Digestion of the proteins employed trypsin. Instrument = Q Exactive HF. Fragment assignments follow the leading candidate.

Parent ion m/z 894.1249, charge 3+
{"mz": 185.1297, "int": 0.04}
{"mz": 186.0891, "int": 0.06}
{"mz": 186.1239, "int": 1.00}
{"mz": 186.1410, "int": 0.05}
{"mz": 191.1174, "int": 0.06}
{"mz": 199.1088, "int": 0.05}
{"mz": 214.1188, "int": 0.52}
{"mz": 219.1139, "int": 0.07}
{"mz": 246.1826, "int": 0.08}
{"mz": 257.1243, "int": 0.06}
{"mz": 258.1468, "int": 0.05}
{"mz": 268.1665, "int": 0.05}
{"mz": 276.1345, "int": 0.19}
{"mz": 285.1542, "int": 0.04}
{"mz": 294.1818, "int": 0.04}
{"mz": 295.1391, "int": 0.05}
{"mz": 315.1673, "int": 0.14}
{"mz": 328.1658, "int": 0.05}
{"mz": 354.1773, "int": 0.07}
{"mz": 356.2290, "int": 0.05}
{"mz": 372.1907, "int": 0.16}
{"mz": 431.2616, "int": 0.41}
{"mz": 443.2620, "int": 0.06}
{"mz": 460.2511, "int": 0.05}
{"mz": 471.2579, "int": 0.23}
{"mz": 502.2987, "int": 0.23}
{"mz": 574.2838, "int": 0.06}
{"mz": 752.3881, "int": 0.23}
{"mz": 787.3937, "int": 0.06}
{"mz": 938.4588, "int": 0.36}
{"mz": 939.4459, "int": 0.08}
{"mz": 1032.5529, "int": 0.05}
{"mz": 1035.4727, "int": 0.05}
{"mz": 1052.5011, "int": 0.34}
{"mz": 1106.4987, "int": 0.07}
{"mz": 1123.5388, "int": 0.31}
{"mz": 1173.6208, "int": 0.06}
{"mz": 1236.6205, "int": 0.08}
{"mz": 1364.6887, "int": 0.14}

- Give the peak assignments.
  {"y2": 246.1826, "y4": 431.2616, "y5": 502.2987, "y7": 752.3881, "y9": 938.4588, "y10": 1052.5011, "y11": 1123.5388, "y12": 1236.6205, "y14": 1364.6887, "b2": 214.1188, "b3": 315.1673, "b4": 372.1907, "b5": 471.2579, "b8": 787.3937, "y3-H2O": 356.2290, "y10-NH3": 1035.4727, "y11-NH3": 1106.4987, "b4-H2O": 354.1773, "a2": 186.1239, "a5": 443.2620, "int. AL": 185.1297, "int. AN": 186.0891, "int. FA-CO": 191.1174, "int. PT": 199.1088, "int. FA": 219.1139, "int. AGQ": 257.1243, "int. VTG": 258.1468, "int. FAG": 276.1345, "int. GQV": 285.1542}

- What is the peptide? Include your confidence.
  NVTGVTTNPTIFAGALANGESYAGQVK [high]

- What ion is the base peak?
  The peak at m/z 186.1239 is assigned to a2, which represents the first 2 residues (NV), charge 1+, minus CO.

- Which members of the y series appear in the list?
  y2, y4, y5, y7, y9, y10, y11, y12 and y14.

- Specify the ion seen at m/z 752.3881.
  Ion: y7. m/z: 752.3881. Corresponds to the last 7 residues (SYAGQVK), charge 1+.